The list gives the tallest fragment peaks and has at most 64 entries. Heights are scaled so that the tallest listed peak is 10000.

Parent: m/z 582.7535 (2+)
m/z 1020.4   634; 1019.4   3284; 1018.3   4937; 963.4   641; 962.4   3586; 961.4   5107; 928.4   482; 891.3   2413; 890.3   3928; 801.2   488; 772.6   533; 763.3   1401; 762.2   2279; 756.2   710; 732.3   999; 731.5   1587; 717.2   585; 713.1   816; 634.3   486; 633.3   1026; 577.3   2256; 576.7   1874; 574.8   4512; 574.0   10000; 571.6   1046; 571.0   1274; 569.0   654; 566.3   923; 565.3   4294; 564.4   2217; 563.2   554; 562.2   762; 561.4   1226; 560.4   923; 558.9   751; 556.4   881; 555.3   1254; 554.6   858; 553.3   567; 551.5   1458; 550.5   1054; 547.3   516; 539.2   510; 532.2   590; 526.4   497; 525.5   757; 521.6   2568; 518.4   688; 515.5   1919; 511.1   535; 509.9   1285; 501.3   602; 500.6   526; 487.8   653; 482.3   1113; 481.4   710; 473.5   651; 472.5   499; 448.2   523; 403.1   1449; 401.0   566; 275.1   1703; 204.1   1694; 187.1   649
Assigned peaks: y2 +GQ (204.1); y3 +A (275.1); y4 +Q (403.1); y5 +E (532.2); y7 +NA (717.2); b3 +YFH (448.2); b4 +N (562.2); b5 +A (633.3); b6 +E (762.2); b7 +Q (890.3); b8 +A (961.4); b9 +G (1018.3); b9++ (509.9); y2-NH3 (187.1); p-H2O++ (574.0); b5 isotope (634.3); b6 isotope (763.3); b7 isotope (891.3); b8 isotope (962.4); b9 isotope (1019.4)
Rank 1: YFHNAEQAGQ - 90%
Modifications: none
Elemental formula: C51H69N15O17
Theoretical neutral mass: 1163.4996 Da
Error: -6.1 ppm
Share of listed intensity explained: 49%
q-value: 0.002
Observed mass: 1163.492 Da
Order taken from the database: Y1-H3

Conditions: Experimental condition: run type: standard; material: synthetic tryptic peptide pool. Fragmentation was carried out by CID, with Orbitrap Fusion ETD as the instrument. Fragment tolerance: 0.5 m/z. Material: synthetic peptides.